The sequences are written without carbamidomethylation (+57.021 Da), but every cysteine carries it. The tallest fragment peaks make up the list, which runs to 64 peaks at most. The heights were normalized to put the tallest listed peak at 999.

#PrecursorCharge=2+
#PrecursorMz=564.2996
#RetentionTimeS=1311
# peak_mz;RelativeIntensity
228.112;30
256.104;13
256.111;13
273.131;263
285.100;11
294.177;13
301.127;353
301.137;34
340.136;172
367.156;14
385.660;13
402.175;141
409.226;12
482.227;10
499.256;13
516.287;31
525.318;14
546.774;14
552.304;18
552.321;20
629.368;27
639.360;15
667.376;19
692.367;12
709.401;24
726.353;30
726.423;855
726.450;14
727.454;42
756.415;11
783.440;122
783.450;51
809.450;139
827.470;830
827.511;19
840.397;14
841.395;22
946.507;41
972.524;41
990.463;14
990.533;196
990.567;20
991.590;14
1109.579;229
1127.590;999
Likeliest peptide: HYTPLNNIR [0.99]
Molecular formula: C50H78N16O14
Explained intensity: 76%
Source protein: 2-oxoglutarate dehydrogenase E1 component (sucA, A0A0H3C4B5)
Protein positions: 680-688
Protein's organism: Caulobacter vibrioides
Neutral mass: 1126.585 Da
Peptide ends: one end was not made by the enzyme
Residues whose order the peaks leave open: I8-R9
Fragment ions:
m/z 516.287: y4
m/z 629.368: y5
m/z 726.423: y6
m/z 827.470: y7
m/z 990.533: y8
m/z 301.127: b2
m/z 402.175: b3
m/z 726.353: b6
m/z 840.397: b7
m/z 499.256: y4-17
m/z 709.401: y6-17
m/z 972.524: y8-18
m/z 273.131: a2
m/z 1127.590: precursor

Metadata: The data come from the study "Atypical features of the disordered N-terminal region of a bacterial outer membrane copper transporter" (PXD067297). The sample material stems from Caulobacter vibrioides NA1000. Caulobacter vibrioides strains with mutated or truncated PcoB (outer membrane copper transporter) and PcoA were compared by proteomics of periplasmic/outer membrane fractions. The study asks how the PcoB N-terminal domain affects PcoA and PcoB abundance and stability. Sample conditions: strain: NA1000; medium: PYE. The protease here was trypsin. Data acquired on timsTOF Pro.